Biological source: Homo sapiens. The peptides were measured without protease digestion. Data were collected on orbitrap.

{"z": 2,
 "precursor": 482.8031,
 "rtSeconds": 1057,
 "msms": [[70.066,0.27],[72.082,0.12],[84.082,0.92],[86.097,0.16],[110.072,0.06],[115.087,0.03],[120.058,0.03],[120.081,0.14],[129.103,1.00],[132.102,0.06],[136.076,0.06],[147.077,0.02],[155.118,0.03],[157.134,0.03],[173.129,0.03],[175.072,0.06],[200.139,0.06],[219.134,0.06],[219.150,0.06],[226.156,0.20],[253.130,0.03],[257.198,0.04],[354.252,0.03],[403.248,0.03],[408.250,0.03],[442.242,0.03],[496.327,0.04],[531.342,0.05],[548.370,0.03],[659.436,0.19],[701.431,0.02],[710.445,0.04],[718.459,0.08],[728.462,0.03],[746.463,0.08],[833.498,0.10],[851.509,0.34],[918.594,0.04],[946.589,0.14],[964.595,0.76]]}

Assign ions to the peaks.
84.08 = K-NH3 immonium | 964.60 = parent+ | 659.44 = b5+ | 86.10 = L/I immonium | 120.08 = F immonium | 72.08 = V immonium | 833.50 = b7+ | 746.46 = b6+ | 718.46 = y6+ | 219.13 = y2+ | 219.15 = a2+ | 132.10 = y1+ | 531.34 = b4+ | 408.25 = b7-H2O++ | 403.25 = b3+ | 728.46 = b6-H2O+ | 701.43 = y6-NH3+

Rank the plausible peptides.
FVRKKSSL [very high, 99%]

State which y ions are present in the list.
y1, y2 and y6.

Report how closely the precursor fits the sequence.
m/z calculated: 482.8006. Resulting error: +5.3 ppm.